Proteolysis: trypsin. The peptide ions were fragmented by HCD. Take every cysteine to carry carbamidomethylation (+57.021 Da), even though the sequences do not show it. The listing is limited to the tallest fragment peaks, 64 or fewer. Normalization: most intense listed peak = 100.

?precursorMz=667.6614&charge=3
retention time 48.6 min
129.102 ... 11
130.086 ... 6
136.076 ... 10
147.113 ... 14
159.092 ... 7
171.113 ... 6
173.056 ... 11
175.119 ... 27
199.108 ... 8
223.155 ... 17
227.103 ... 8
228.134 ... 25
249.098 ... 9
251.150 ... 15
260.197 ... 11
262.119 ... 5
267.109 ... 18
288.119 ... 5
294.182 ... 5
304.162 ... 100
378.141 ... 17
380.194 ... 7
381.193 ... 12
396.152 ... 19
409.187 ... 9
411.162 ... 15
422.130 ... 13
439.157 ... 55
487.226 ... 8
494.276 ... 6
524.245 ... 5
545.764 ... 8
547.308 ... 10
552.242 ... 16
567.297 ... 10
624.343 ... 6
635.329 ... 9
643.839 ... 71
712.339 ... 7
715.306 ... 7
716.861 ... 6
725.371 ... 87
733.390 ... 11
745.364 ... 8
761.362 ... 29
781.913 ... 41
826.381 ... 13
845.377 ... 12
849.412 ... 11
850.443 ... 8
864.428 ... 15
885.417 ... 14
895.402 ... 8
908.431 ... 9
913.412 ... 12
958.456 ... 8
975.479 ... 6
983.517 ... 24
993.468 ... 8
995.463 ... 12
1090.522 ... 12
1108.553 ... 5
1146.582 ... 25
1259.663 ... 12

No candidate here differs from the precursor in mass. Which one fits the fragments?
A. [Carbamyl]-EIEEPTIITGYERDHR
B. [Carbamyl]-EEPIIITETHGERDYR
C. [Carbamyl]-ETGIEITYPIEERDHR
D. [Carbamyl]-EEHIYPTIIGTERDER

[Carbamyl]-EEHIYPTIIGTERDER, candidate D. Counting the matched b and y ions gives 5 for A, 4 for B, 4 for C and 13 for D.

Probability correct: 99%
Ions assigned: 175.12 (y1) | 304.16 (y2) | 975.48 (y8) | 643.84 (y11^2+) | 725.37 (y12^2+) | 781.91 (y13^2+) | 850.44 (y14^2+) | 567.30 (y14^3+) | 173.06 (b1) | 439.16 (b3) | 552.24 (b4) | 715.31 (b5) | 913.41 (b7) | 849.41 (b14^2+) | 845.38 (y7-NH3) | 958.46 (y8-NH3) | 635.33 (y11-NH3^2+) | 716.86 (y12-NH3^2+) | 895.40 (b7-H2O) | 411.16 (a3) | 524.25 (a4) | 885.42 (a7) | 171.11 (IG internal) | 199.11 (PT internal) | 223.16 (HI-CO internal) | 249.10 (EH-H2O internal) | 251.15 (HI internal) | 267.11 (EH internal) | 288.12 (GTE internal) | 380.19 (EHI internal) | 136.08 (Y immonium)